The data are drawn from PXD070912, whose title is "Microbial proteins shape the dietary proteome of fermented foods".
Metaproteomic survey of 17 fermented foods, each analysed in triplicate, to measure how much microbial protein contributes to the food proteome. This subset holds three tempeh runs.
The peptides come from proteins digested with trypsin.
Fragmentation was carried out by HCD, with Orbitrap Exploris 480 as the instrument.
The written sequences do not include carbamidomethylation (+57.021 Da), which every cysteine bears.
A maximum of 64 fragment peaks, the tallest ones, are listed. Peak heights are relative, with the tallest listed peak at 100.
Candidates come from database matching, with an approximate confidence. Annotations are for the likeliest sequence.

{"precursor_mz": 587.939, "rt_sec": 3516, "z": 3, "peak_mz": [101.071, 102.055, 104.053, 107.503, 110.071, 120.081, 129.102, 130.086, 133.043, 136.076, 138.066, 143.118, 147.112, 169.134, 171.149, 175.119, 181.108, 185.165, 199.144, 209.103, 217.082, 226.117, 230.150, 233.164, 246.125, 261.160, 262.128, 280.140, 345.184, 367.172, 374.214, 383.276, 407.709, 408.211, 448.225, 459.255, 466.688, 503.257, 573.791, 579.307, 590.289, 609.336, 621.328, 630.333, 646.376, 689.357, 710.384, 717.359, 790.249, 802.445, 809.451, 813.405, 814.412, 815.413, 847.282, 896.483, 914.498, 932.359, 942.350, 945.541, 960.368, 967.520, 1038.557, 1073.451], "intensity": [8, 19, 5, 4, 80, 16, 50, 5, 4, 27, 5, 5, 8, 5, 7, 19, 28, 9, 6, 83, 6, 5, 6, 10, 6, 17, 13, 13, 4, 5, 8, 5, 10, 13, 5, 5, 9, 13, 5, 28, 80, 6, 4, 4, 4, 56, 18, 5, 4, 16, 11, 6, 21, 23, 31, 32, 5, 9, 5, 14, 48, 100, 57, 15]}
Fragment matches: y1 +R = 175.119 | y3 +QA = 374.214 | y4 +E = 503.257 | y5 +S = 590.289 | y6 +V = 689.357 | y6++ = 345.184 | y7 +L = 802.445 | b8 = 847.282 | b9 +L = 960.368 | b10 +L = 1073.451 | b9-H2O = 942.350 | imm(Q) = 101.071 | imm(E) = 102.055 | imm(H) = 110.071 | imm(Y) = 136.076
Match: SDGHDDYGLLVSEQAR (confidence 0.99)
Explained intensity: 37%
Bonds covered: 7 of 15